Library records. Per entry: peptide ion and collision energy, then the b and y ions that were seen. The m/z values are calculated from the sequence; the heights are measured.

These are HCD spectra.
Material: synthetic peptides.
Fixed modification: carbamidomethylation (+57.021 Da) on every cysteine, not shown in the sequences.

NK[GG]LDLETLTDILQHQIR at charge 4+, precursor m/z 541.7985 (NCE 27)
175.119	3.00 y1
357.188	11.00 b2
397.735	7.00 y6++
414.217	5.00 b6++
416.262	4.00 y3
454.277	16.00 y7++
464.740	6.00 b7++
511.791	24.00 y8++
553.320	17.00 y4
562.315	100.00 y9++
585.299	12.00 b4
618.857	33.01 y10++
669.380	62.01 y11++
681.379	11.00 y5
698.383	23.00 b5
733.902	10.00 y12++
790.444	6.00 y13++
794.463	11.00 y6
827.426	15.00 b6
928.473	15.00 b7

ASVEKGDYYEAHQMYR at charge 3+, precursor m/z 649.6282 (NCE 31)
159.076	16.00 b2
175.119	15.00 y1
258.145	13.00 b3
299.144	5.00 y4++
338.182	14.00 y2
367.674	50.00 y5++
387.187	10.00 b4
403.192	33.01 y6++
467.714	8.00 y7++
469.223	33.01 y3
507.232	1.00 b9++
549.245	15.00 y8++
597.281	100.00 y4
630.777	31.01 y9++
675.802	5.00 b12++
687.331	13.00 b7
688.290	10.00 y10++
716.801	91.99 y11++
734.340	66.02 y5
739.831	4.00 b13++
780.849	83.98 y12++
805.377	56.98 y6
845.370	54.00 y13++
850.394	20.00 b8
894.904	14.00 y14++
934.420	43.99 y7
938.420	6.00 y15++
1013.457	10.00 b9
1097.483	18.01 y8
1142.500	8.00 b10
1213.537	10.00 b11
1260.547	9.00 y9
1432.595	10.00 y11

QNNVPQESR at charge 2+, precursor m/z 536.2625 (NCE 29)
175.119	10.00 y1
243.109	6.00 b2
262.151	6.00 y2
308.656	7.00 y5++
357.152	9.00 b3
456.220	8.00 b4
519.252	6.00 y4
616.305	100.00 y5
715.373	6.00 y6
829.416	12.00 y7
943.459	5.00 y8

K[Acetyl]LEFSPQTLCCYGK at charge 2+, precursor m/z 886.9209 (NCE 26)
147.113	2.00 y1
204.134	7.00 y2
284.197	52.98 b2
367.198	5.00 y3
413.239	54.98 b3
527.228	10.00 y4
560.308	10.00 b4
563.755	9.00 y9++
607.271	3.00 y10++
647.340	14.00 b5
687.259	25.00 y5
745.326	1.00 y12++
800.343	9.00 y6
872.451	2.00 b7
901.391	13.00 y7
973.499	2.00 b8
1029.449	4.00 y8
1086.583	3.00 b9
1126.502	100.00 y9
1213.534	50.98 y10
1246.614	1.00 b10
1360.602	37.99 y11
1406.644	1.00 b11
1489.645	39.99 y12
1602.729	4.00 y13

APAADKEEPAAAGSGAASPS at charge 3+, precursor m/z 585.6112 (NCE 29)
106.050	1.00 y1
169.097	6.00 b2
203.103	100.00 y2
240.134	7.00 b3
290.135	9.00 y3
311.171	4.00 b4
426.198	3.00 b5
455.219	3.00 b9++
490.738	5.00 b10++
526.256	8.00 b11++
561.775	7.00 b12++
590.286	6.00 b13++
633.284	1.00 y8
633.802	4.00 b14++
662.312	15.00 b15++
683.336	2.00 b7
697.831	14.00 b16++
733.350	5.00 b17++
776.866	4.00 b18++
812.378	8.00 b8
909.431	1.00 b9
980.468	4.00 b10
1051.505	5.00 b11
1122.543	4.00 b12
1179.564	1.00 b13

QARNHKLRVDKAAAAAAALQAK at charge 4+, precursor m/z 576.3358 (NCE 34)
147.113	73.00 y1
200.103	7.00 b2
218.150	31.01 y2
230.150	9.00 y4++
346.208	24.00 y3
368.204	17.00 b6++
406.899	8.00 b10+++
459.293	33.01 y4
473.276	32.01 b12+++
496.955	49.00 b13+++
502.797	7.00 b8++
520.634	43.99 b14+++
530.330	62.01 y5
544.313	37.01 b15+++
567.992	20.00 b16+++
591.671	24.00 b17+++
601.367	100.00 y6
609.844	70.02 b10++
615.350	16.00 b18+++
672.404	83.98 y7
673.892	30.00 b11++
709.410	60.99 b12++
743.441	56.01 y8
744.929	64.99 b13++
780.448	41.99 b14++
814.478	25.00 y9
815.966	24.00 b15++
851.485	11.00 b16++
887.003	12.00 b17++
922.522	16.00 b18++

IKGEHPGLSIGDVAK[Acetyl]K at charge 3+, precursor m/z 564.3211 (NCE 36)
147.113	28.00 y1
242.186	11.00 b2
299.208	10.00 b3
317.218	75.98 y2
360.195	22.00 b7++
388.255	48.00 y3
416.737	4.00 b8++
460.253	12.00 b9++
487.324	48.00 y4
563.827	22.00 y11++
565.309	41.99 b5
602.351	21.00 y5
602.820	5.00 b12++
632.356	5.00 y12++
659.372	100.00 y6
719.383	17.00 b7
725.388	25.00 y14++
772.456	20.00 y7
789.436	36.01 y15++
832.468	9.00 b8
859.488	40.99 y8
919.500	24.00 b9
972.572	11.00 y9
1029.594	20.00 y10
1126.647	60.01 y11
1204.632	5.00 b12